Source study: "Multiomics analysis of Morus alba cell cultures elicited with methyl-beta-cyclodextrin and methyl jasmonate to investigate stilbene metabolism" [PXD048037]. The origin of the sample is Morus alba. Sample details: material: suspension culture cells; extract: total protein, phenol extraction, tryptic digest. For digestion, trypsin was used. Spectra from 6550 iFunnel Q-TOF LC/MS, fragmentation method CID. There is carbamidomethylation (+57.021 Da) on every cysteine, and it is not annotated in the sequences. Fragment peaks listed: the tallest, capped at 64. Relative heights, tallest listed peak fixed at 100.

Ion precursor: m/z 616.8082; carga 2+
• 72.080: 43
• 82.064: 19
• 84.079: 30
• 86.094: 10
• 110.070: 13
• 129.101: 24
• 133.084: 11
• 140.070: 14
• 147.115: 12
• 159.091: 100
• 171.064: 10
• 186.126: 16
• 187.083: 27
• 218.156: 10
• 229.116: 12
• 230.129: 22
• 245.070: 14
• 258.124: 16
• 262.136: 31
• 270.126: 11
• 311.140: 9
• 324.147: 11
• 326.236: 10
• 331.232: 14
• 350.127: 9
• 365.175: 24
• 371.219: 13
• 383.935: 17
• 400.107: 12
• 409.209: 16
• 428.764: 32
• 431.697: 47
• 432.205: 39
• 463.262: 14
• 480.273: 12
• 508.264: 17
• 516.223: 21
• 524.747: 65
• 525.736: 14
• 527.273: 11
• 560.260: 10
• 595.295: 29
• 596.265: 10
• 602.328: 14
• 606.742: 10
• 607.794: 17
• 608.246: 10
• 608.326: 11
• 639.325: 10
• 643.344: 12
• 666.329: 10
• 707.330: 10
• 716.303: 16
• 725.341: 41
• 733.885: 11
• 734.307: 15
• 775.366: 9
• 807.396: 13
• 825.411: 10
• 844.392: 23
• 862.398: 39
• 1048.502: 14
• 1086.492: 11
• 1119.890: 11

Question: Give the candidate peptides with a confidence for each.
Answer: LAWHSAGTFDK [high, 99%]

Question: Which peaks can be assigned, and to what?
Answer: 84.079 -> imm(K-NH3); 86.094 -> imm(L/I); 110.070 -> imm(H); 129.101 -> y1-H2O; 147.115 -> y1; 159.091 -> imm(W); 230.129 -> int AW-CO; 258.124 -> int AW; 262.136 -> y2; 311.140 -> y6-NH3(2+); 409.209 -> y3; 431.697 -> y8(2+); 508.264 -> b4; 516.223 -> y9-NH3(2+); 524.747 -> y9(2+); 560.260 -> y10(2+); 595.295 -> b5; 607.794 -> precursor-H2O(2+); 666.329 -> b6; 707.330 -> y7-H2O; 725.341 -> y7; 844.392 -> y8-H2O; 862.398 -> y8; 1086.492 -> b10